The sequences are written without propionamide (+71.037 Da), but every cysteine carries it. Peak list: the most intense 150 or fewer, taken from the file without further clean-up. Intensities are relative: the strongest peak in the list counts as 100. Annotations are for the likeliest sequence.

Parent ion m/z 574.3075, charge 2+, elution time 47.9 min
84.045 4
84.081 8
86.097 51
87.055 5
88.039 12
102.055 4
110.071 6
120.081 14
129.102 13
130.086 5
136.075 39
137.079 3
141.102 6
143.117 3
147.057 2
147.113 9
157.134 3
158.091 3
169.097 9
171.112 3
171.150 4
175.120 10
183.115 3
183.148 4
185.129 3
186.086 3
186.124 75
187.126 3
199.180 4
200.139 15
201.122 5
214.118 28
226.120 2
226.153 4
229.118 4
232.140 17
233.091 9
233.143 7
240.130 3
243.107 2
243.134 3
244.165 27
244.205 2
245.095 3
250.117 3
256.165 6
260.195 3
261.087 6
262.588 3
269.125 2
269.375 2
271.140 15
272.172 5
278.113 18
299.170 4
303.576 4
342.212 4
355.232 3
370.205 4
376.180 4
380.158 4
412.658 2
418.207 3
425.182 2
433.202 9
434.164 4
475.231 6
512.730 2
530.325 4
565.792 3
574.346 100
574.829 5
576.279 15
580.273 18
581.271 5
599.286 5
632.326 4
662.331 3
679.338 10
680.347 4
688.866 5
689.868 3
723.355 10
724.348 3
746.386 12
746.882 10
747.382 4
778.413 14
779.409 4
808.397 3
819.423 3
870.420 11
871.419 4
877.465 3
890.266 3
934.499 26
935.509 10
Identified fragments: 147.11 is y1 | 376.18 is y3 | 433.20 is y4 | 580.27 is y5 | 679.34 is y6 | 778.41 is y7 | 877.47 is y8 | 934.50 is y9 | 214.12 is b2 | 271.14 is b3 | 370.21 is b4 | 129.10 is y1-18 | 130.09 is y1-17 | 87.06 is a1 | 186.12 is a2 | 342.21 is a4 | 565.79 is prec-17(2+) | 256.17 is int(VGV) | 355.23 is int(VGVV) | 418.21 is int(VFGN) | 434.16 is int(FGND) | 84.08 is immonium K-17 | 88.04 is immonium D | 120.08 is immonium F | 187.13 is a2 iso1 | 581.27 is y5 iso1 | 680.35 is y6 iso1 | 935.51 is y9 iso1
Top hit: NVGVVVFGNDK
How sure: firm, 99%
Modifications: none
Monoisotopic mass: 1146.6033 Da
Specificity: one end was not made by the enzyme
Order not fixed by the main ion series: N1-V2, N9-D10

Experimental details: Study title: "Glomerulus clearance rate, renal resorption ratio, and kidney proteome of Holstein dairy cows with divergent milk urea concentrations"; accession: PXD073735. organism=Bos taurus. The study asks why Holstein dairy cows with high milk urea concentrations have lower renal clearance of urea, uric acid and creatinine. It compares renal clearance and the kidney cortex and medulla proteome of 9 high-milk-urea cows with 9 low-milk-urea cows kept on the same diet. The sample: strain: German Holstein; material: kidney cortex and medulla; medium: total mixed ration, 15% crude protein. enzyme=trypsin. Recorded on Q Exactive HF.